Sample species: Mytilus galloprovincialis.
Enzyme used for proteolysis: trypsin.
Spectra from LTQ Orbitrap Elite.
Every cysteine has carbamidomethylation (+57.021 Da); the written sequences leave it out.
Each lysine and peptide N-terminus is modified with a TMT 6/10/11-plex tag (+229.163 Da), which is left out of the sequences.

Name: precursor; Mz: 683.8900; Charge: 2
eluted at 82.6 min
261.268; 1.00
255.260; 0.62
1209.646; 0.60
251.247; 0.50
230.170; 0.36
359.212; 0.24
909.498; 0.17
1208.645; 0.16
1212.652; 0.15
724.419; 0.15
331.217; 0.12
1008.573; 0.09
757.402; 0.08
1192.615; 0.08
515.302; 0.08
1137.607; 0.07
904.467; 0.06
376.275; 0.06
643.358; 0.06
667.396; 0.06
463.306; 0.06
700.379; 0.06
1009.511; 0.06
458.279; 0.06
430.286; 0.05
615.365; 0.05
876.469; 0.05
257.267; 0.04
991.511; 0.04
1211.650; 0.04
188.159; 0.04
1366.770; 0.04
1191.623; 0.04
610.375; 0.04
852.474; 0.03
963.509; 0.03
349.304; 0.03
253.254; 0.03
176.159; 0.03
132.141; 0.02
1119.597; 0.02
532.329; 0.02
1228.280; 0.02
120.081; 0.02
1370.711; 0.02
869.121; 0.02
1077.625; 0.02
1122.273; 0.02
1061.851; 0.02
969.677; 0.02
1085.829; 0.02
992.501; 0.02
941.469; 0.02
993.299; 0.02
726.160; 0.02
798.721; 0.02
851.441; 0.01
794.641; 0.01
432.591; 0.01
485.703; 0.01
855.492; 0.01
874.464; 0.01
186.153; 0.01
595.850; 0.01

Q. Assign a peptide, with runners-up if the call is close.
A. EVGQGGFSK
How sure: almost certain

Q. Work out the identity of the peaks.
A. 120.081 imm. F, 230.170 intact tag, 331.217 a1, 359.212 b1, 376.275 y1, 430.286 a2, 458.279 b2, 463.306 y2, 515.302 b3, 610.375 y3, 615.365 a4, 643.358 b4, 667.396 y4, 700.379 b5, 724.419 y5, 757.402 b6, 852.474 y6, 904.467 b7, 909.498 y7, 963.509 a8, 991.511 b8, 1008.573 y8, 1366.770 p

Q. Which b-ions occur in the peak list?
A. b1, b2, b3, b4, b5, b6, b7 and b8.